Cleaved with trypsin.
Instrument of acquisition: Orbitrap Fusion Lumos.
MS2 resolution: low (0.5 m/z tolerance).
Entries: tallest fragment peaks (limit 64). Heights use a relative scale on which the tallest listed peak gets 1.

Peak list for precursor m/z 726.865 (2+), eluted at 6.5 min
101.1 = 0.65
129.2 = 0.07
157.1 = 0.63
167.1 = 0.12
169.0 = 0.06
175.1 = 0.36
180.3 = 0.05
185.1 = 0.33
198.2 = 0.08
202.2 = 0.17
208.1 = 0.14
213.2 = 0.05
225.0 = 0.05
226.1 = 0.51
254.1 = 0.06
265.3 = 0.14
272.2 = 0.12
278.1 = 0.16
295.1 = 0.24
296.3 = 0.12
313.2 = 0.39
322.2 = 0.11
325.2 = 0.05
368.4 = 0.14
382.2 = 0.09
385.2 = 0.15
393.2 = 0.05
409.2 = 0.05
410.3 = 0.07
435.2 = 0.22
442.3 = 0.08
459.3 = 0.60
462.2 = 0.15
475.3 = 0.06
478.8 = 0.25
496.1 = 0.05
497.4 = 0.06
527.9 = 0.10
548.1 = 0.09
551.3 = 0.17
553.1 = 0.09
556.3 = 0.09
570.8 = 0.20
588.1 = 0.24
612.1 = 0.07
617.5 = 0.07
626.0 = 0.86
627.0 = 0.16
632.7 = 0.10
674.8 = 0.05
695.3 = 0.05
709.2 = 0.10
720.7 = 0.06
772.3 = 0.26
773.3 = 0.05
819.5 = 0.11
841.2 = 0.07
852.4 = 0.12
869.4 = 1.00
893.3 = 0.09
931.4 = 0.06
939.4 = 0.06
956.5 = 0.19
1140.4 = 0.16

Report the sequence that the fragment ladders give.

At charge 2+, a precursor m/z of 726.865 gives a neutral mass of 1451.715 Da.

Take water plus a proton (19.018) as the start and read the y series from the C-terminus:
y1 175.1: +156.1 = R
y2 322.2: +147.1 = F
y3 459.3: +137.1 = H
y4 588.1: +128.8 = E
y6 772.3: +184.2 = a mass that would fit A + L/I, or P + S
y7 869.4: +97.1 = P
y8 956.5: +87.1 = S
y10 1140.4: +183.9 = a mass that would fit A + L/I, or P + S
Whole peptide (MH+) minus the last y ion: 312.3 = a gap consistent with R + R

b series, reading in from the N-terminus, initial value a proton (1.007):
b2 185.1: +184.1 = a mass that would fit A + L/I, or P + S
b3 313.2: +128.1 = K/Q
b4 410.3: +97.1 = P
b5 497.4: +87.1 = S

Partial sequence: [184.1 Da](K/Q)PSSP[184.2 Da]EHFR.

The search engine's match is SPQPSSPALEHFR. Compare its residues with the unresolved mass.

184.1: SP, 184.085 by calculation
184.2: AL, 184.121 by calculation
Peptide mass: 1451.716 Da (calculated).

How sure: 0.99
Marked peaks:
175.1 y1
322.2 y2
459.3 y3
588.1 y4
772.3 y6
869.4 y7
435.2 y7^2
956.5 y8
478.8 y8^2
1140.4 y10
570.8 y10^2
185.1 b2
313.2 b3
410.3 b4
497.4 b5
442.3 y3-NH3
852.4 y7-NH3
939.4 y8-NH3
626.0 y11-H2O^2
167.1 b2-H2O
295.1 b3-H2O
393.2 b4-NH3
157.1 a2
382.2 a4
556.3 a6
773.3 y6 isotope